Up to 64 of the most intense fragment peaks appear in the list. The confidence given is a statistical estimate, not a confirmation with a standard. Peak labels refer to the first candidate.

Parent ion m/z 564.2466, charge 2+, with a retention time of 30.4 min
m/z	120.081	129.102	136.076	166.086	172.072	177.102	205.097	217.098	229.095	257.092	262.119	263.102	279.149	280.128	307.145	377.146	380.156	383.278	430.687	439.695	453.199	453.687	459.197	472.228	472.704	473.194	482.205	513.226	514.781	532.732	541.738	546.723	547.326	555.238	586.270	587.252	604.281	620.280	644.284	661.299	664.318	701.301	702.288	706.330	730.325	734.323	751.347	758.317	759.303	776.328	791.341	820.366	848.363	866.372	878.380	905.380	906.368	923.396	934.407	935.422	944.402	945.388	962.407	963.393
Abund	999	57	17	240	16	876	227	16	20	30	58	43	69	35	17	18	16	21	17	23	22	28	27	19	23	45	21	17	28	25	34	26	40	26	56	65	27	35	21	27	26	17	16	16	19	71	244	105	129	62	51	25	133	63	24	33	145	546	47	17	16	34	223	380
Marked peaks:
- y1 +F, 166.09
- y2 +N, 280.13
- y7, 664.32
- y8 +S, 751.35
- y9 +D, 866.37
- y10 +G, 923.40
- b2 +GF, 205.10
- b3 +G, 262.12
- b4 +D, 377.15
- b6 +SR, 620.28
- b8 +GG, 734.32
- b9 +G, 791.34
- b10 +G, 848.36
- b11 +N, 962.41
- y2-NH3, 263.10
- y10-H2O, 905.38
- y10-NH3, 906.37
- y10-H2O++, 453.20
- y10-NH3++, 453.69
- b11-H2O, 944.40
- b11-NH3, 945.39
- b11-H2O++, 472.70
- b11-NH3++, 473.19
- a2, 177.10
- a8, 706.33
- a10, 820.37
- a11, 934.41
- precursor-H2O++, 555.24
- int. GN, 172.07
- int. GGN, 229.10
- imm. F, 120.08
Assignment: GFGDSRGGGGNF, 0.99
Modified residues: none
Molecular formula: C47H66N16O17
Precursor mass error: -0.5 ppm
Share of listed intensity explained: 75%
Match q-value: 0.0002
Protein: Heterogeneous nuclear ribonucleoproteins A2/B1 (HNRNPA2B1, P22626)
Neutral mass: 1126.479 Da
Order not fixed by the main ion series: G1-F2

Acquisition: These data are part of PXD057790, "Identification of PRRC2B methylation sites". Derived from Homo sapiens. Anti-HA immunoprecipitation from HEK 293T cells; S-trap digestion with chymotrypsin, reduction and alkylation, Oasis HLB cleanup; nanoAcquity nanoLC on Q Exactive Plus, DDA Top10; Proteome Discoverer search for arginine methylation. Recorded for this sample: strain: HEK 293T; extract: chymotrypsin digest. Digest: chymotrypsin. Acquired with HCD fragmentation.